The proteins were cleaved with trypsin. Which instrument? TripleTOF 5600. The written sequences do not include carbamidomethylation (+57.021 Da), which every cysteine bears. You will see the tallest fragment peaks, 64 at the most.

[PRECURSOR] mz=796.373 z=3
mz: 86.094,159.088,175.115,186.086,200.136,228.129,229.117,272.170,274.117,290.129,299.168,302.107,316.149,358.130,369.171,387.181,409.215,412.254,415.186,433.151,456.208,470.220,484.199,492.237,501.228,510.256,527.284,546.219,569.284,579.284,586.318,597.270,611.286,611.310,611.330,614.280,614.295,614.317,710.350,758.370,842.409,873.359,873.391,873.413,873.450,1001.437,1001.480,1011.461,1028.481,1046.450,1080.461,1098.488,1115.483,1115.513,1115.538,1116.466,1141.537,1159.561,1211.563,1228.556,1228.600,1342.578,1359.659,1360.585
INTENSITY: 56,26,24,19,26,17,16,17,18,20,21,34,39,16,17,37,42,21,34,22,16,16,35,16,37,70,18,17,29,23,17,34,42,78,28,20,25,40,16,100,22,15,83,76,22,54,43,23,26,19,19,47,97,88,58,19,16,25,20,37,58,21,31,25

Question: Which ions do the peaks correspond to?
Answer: 409.215 y3, 611.310 y5, 758.370 y6, 873.413 y7, 1001.480 y8, 1115.513 y9, 1228.600 y10, 1359.659 y11, 316.149 b3, 387.181 b4, 501.228 b5, 614.317 b6, 842.409 b8, 1159.561 b10, 492.237 y8-H2O²⁺, 1098.488 y9-NH3, 1211.563 y10-NH3, 369.171 b4-H2O, 484.199 b5-NH3, 1011.461 b9-NH3, 1141.537 b10-H2O, 586.318 a6, 186.086 int. AN, 229.117 int. DI, 299.168 int. IAN, 412.254 int. IANI, 433.151 int. DWM, 86.094 imm L/I

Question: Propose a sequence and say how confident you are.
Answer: SDIANILDWMLNQDFTTAYR [99%]

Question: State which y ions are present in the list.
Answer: y3, y5, y6, y7, y8, y9, y10 and y11.

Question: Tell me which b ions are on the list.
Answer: b3, b4, b5, b6, b8 and b10.

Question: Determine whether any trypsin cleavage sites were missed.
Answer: No missed cleavages.

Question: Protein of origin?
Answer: Replication factor C subunit 5 (RFC5, P40937), residues 245 to 264.